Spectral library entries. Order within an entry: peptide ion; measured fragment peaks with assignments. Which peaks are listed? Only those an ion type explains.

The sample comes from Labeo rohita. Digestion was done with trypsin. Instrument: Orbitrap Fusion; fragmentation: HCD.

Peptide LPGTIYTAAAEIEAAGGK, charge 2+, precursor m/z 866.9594
130.085   23 = y1-NH3+
136.075   41 = imm(Y)
183.148   33 = a2+
204.133   23 = y2+
211.143   30 = b2+
238.117   35 = int PGT-H2O
256.128   53 = int PGT
261.154   37 = y3+
332.189   24 = y4+
341.217   35 = a4+
351.201   48 = b4-H2O+
369.212   66 = b4+
403.226   31 = y5+
532.271   48 = y6+
645.355   29 = b6+
757.381   23 = y8-NH3+
774.405   32 = y8+
801.907   20 = y17-NH3++
810.407   33 = y17++
810.913   53 = y17++ M+1
845.432   27 = y9+
858.441   35 = precursor-NH3++
916.463   48 = y10+
987.495   47 = y11+
1088.546   86 = b11+
1251.612   100 = y13+
1364.685   25 = y14+
1522.772   23 = y16+
Certainty: secure, 99%

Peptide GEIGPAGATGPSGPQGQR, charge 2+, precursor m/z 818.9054
127.084   6 = int GP-CO
155.079   7 = int GP
159.074   4 = a2+
169.095   5 = int PA
175.116   12 = y1+
187.068   14 = b2+
226.116   13 = int PQ
283.137   6 = int GPQ
297.152   9 = int PAGA
300.154   6 = b3+
329.179   4 = a4+
339.200   4 = int IGPA
357.173   12 = b4+
360.195   14 = y3+
398.198   4 = int PAGAT
455.220   9 = int PAGATG
497.266   8 = a6+
507.251   7 = b6-H2O+
525.262   10 = b6+
554.289   4 = a7+
582.282   7 = b7+
585.306   13 = y5+
625.321   8 = a8+
631.810   11 = y14-H2O++
635.308   8 = b8-H2O+
640.815   71 = y14++
653.318   11 = b8+
660.320   17 = y15-H2O++
669.325   60 = y15++
716.863   4 = y16-H2O++
725.867   23 = y16++
729.360   4 = y7+
736.356   4 = b9-H2O+
754.365   6 = b9+
793.374   5 = b10-H2O+
809.894   9 = precursor-H2O++
826.409   61 = y8+
883.429   98 = y9+
966.469   4 = y10-H2O+
967.456   4 = y10-NH3+
984.477   100 = y10+
1055.512   40 = y11+
1094.521   4 = y12-H2O+
1095.522   5 = y12-H2O+ M+1
1112.534   83 = y12+
1183.569   20 = y13+
1280.623   39 = y14+
1337.644   30 = y15+
Certainty: secure, 99%